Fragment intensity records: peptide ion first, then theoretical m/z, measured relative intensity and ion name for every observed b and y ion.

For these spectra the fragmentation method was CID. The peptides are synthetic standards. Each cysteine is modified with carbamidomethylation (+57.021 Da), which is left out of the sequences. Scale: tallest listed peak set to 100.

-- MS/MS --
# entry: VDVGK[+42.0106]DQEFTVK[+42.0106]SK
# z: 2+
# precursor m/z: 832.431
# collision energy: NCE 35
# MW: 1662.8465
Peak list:
234.1448[2.0] [y2]
314.1711[2.0] [b3]
371.1925[2.0] [b4]
404.2504[57.0] [y3]
503.3188[20.0] [y4]
504.7717[2.0] [y8++]
541.2980[19.0] [b5]
604.3665[40.0] [y5]
647.3379[8.0] [y10++]
656.3250[15.0] [b6]
675.8486[26.0] [y11++]
715.8618[7.0] [b12++]
725.3828[99.0] [y12++]
751.4349[40.0] [y6]
782.8963[4.0] [y13++]
784.3835[10.0] [b7]
880.4775[27.0] [y7]
913.4261[15.0] [b8]
1008.5360[34.0] [y8]
1060.4945[20.0] [b9]
1123.5630[100.0] [y9]
1161.5422[10.0] [b10]
1260.6107[23.0] [b11]
1293.6685[11.0] [y10]
1350.6899[25.0] [y11]
1430.7162[21.0] [b12]
1449.7584[1.0] [y12]
1517.7482[3.0] [b13]

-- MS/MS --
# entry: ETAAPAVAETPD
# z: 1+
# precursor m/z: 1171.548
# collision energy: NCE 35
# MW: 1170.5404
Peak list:
631.2933[3.0] [y6]
640.3301[13.0] [b7]
711.3672[8.0] [b8]
799.3832[21.0] [y8]
840.4098[17.0] [b9]
870.4203[9.0] [y9]
941.4575[100.0] [y10]
1038.5103[2.0] [b11]

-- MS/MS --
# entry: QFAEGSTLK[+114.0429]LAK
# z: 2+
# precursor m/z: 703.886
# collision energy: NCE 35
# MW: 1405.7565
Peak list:
218.1499[5.0] [y2]
276.1343[8.0] [b2]
331.2340[23.0] [y3]
347.1714[9.0] [b3]
466.2822[4.0] [y8++]
476.2140[7.0] [b4]
530.8035[11.0] [y9++]
533.2354[2.0] [b5]
566.3220[11.0] [y10++]
573.3719[28.0] [y4]
595.3142[1.0] [b10++]
620.2675[2.0] [b6]
630.8328[2.0] [b11++]
639.8563[5.0] [y11++]
686.4559[100.0] [y5]
787.5036[20.0] [y6]
834.3992[4.0] [b8]
874.5356[16.0] [y7]
931.5571[66.0] [y8]
1060.5997[19.0] [y9]
1076.5371[4.0] [b9]
1131.6368[28.0] [y10]
1189.6212[3.0] [b10]
1260.6583[6.0] [b11]

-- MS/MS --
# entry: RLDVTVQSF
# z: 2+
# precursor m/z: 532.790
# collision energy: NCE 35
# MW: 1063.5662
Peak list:
166.0863[17.9] [y1]
253.1183[62.8] [y2]
270.1924[1.3] [b2]
342.7056[2.6] [b6++]
381.1768[38.5] [y3]
385.2194[2.6] [b3]
406.7349[7.7] [b7++]
450.2509[61.5] [b8++]
480.2453[7.7] [y4]
484.2878[20.5] [b4]
581.2930[14.1] [y5]
585.3355[14.1] [b5]
684.4039[66.7] [b6]
812.4625[100.0] [b7]
899.4945[34.6] [b8]

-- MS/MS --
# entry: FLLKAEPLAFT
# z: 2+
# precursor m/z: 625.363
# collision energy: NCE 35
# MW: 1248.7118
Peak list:
261.1598[3.0] [b2]
267.1339[12.0] [y2]
374.2438[2.0] [b3]
492.2999[10.0] [b9++]
502.3388[7.0] [b4]
548.3079[19.0] [y5]
551.8290[13.0] [y10++]
565.8340[100.0] [b10++]
573.3759[3.0] [b5]
677.3505[2.0] [y6]
702.4185[21.0] [b6]
748.3876[2.0] [y7]
876.4825[3.0] [y8]
912.5553[9.0] [b8]
983.5924[51.0] [b9]
989.5666[7.0] [y9]
1130.6609[2.0] [b10]

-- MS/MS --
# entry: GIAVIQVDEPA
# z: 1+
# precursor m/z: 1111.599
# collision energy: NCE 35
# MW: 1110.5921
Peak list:
341.2183[1.0] [b4]
454.3024[2.0] [b5]
582.3610[4.0] [b6]
658.3043[5.0] [y6]
681.4294[13.0] [b7]
771.3883[2.0] [y7]
796.4564[9.0] [b8]
925.4989[100.0] [b9]
1022.5517[3.0] [b10]

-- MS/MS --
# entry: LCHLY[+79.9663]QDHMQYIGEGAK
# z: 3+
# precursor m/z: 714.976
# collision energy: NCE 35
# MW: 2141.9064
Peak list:
231.1214[2.4] [y5++]
262.6361[2.4] [b4++]
274.1220[19.5] [b2]
275.1714[14.6] [y3]
287.6634[14.6] [y6++]
369.1951[4.9] [y7++]
404.2140[2.4] [y4]
411.1809[19.5] [b3]
433.2243[2.4] [y8++]
448.1802[2.4] [b6++]
461.2354[22.0] [y5]
498.7446[4.9] [y9++]
505.6937[2.4] [b7++]
524.2650[14.6] [b4]
567.2740[56.1] [y10++]
574.3195[53.7] [y6]
639.7434[70.8] [b9++]
688.8168[48.8] [y12++]
703.7727[75.6] [b10++]
737.3828[34.2] [y7]
767.2946[9.8] [b5]
785.3044[34.2] [b11++]
810.3316[70.8] [y13++]
841.8464[24.4] [b12++]
865.4414[39.0] [y8]
866.8737[68.3] [y14++]
870.3571[14.6] [b13++]
895.3532[7.3] [b6]
934.8784[100.0] [b14++]
963.3892[12.2] [b15++]
996.4819[34.2] [y9]
998.9077[24.4] [b16++]
1010.3801[19.5] [b7]
1015.4185[7.3] [y16++]
1133.5408[12.2] [y10]
1147.4391[4.9] [b8]

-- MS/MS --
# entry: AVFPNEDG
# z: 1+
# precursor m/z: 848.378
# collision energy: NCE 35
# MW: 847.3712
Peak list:
531.2045[100.0] [y5]
658.3195[14.0] [b6]
678.2729[58.0] [y6]
773.3464[10.0] [b7]

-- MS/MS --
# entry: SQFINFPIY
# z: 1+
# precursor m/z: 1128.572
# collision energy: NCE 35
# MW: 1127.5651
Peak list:
363.1663[3.0] [b3]
392.2180[8.0] [y3]
476.2504[2.0] [b4]
539.2864[14.0] [y4]
590.2933[7.0] [b5]
653.3293[8.0] [y5]
737.3617[100.0] [b6]
766.4134[3.0] [y6]
834.4145[3.0] [b7]
913.4818[10.0] [y7]
947.4985[24.0] [b8]

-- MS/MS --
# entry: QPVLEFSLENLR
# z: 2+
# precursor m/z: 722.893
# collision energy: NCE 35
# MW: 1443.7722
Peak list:
402.2459[4.0] [y3]
531.2885[7.0] [y4]
560.8035[3.0] [y9++]
644.3726[5.0] [y5]
714.3821[100.0] [b6]
731.4046[11.0] [y6]
878.4730[24.0] [y7]
1007.5156[8.0] [y8]
1120.5997[2.0] [y9]